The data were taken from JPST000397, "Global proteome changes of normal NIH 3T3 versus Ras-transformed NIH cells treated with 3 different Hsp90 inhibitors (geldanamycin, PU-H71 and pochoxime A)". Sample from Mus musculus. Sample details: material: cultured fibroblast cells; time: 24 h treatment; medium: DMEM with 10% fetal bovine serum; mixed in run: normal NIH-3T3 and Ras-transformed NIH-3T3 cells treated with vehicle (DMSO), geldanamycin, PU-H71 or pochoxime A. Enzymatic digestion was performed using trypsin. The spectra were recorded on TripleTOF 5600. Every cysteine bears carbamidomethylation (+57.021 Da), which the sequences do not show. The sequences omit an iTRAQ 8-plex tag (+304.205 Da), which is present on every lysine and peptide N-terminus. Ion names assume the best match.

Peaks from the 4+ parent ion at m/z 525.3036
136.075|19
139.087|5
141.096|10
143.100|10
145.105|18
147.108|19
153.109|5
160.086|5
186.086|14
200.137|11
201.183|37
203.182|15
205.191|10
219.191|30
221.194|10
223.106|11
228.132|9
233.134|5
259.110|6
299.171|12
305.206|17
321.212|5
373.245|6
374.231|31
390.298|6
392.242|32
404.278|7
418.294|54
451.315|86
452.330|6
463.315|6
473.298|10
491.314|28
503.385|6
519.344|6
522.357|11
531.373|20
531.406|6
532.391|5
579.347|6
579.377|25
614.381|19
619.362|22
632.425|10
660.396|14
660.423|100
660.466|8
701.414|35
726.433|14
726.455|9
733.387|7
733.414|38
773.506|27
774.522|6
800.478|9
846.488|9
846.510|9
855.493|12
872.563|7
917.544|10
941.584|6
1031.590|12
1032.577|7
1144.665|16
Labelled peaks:
  451.315 y(1)
  522.357 y(2)
  579.377 y(3)
  726.455 y(4)
  855.493 y(5)
  392.242 b(1)
  491.314 b(2)
  619.362 b(3)
  733.414 b(4)
  846.510 b(5)
  917.544 b(6)
  1031.590 b(7)
  1144.665 b(8)
  473.298 b(2)-H2O
  463.315 a(2)
  299.171 internal NLA
Plausible peptides:
1. SVQNLANLVEFGAK (confidence 99%)
Elemental formula: C80[13C]14H156N24[15N]2O27; Bond coverage: 13 of 13; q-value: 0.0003; Residues the ladder does not order: none